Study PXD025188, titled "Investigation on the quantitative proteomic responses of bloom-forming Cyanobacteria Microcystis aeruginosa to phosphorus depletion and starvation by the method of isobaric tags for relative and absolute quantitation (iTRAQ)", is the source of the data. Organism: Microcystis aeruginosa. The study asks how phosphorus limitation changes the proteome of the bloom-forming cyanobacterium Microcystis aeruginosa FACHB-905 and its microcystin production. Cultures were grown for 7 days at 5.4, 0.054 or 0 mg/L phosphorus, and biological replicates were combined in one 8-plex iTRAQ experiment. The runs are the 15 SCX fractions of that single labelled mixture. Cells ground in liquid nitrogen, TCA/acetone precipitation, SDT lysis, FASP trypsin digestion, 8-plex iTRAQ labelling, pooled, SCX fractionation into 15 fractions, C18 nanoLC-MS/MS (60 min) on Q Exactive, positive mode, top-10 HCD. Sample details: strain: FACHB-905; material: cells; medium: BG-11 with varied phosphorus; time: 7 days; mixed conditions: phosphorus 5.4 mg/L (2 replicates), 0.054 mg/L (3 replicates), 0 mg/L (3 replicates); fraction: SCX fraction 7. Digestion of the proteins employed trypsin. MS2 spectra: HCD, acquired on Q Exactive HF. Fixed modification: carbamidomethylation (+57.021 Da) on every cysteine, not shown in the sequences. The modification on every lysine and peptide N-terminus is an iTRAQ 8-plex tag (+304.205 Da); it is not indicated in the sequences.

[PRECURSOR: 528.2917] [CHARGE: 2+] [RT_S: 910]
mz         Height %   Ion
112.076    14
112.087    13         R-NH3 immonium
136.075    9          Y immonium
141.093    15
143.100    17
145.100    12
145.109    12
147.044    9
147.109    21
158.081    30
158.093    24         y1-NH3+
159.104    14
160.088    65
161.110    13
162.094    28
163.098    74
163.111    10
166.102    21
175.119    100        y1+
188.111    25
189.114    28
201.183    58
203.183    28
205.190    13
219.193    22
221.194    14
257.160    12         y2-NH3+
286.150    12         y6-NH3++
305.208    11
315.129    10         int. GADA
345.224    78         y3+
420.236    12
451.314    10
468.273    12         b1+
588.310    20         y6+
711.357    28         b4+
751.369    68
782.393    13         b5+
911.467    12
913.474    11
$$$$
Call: YGADAVR - probable, 90%
Mods: only the fixed ones
Molecular formula: C39[13C]7H74N13[15N]O14
Calculated mass: 1054.5714 Da
Mass error: -2.4 ppm
Bonds covered: 4 of 6
Protein: Methionine--tRNA ligase (metS, B0JSE9)
Precursor neutral mass: 1054.569 Da